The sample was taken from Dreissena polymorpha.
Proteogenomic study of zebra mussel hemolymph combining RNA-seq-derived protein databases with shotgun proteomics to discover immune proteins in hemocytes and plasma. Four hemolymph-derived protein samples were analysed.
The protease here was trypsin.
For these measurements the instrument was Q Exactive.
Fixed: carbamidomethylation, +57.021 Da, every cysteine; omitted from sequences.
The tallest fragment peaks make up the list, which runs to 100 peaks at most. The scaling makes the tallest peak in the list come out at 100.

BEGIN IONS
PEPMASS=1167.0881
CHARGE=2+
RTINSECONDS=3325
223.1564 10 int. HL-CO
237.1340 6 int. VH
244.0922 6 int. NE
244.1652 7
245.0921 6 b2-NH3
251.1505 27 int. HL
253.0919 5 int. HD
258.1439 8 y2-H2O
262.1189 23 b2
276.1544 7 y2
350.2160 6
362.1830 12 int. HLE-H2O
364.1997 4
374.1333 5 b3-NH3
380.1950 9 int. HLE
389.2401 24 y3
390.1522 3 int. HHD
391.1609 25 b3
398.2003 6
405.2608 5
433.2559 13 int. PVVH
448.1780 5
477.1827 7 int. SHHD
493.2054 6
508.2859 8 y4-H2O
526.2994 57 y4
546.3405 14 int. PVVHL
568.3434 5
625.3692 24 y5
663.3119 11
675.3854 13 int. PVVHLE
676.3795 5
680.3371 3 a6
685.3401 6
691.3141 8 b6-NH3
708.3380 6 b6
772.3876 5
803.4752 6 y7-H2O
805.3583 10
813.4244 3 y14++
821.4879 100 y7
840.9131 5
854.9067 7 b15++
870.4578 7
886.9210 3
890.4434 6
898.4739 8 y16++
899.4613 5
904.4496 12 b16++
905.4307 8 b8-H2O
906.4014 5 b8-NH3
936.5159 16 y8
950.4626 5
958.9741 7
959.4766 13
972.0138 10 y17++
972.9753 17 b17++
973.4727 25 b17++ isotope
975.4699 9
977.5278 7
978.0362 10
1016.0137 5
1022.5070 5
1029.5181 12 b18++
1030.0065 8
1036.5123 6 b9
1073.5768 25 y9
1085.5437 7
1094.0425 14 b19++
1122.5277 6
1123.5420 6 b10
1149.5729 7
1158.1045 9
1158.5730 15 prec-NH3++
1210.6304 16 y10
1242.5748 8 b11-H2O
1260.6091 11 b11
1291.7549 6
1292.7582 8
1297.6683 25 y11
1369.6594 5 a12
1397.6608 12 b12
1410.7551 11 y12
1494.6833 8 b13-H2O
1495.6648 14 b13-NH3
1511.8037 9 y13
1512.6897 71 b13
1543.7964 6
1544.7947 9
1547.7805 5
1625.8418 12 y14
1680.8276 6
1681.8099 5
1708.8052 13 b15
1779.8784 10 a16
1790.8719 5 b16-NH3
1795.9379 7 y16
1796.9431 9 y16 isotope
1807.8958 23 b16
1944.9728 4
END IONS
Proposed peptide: FNEFGLNTLSHHDPVVHLEK
P(correct): 0.99
Lower-ranked matches: nothing close
Elemental formula: C106H157N29O31 | Theoretical neutral mass: 2332.1600 Da | Error: +0.7 ppm | Intensity explained: 78% | Neutral mass: 2332.162 Da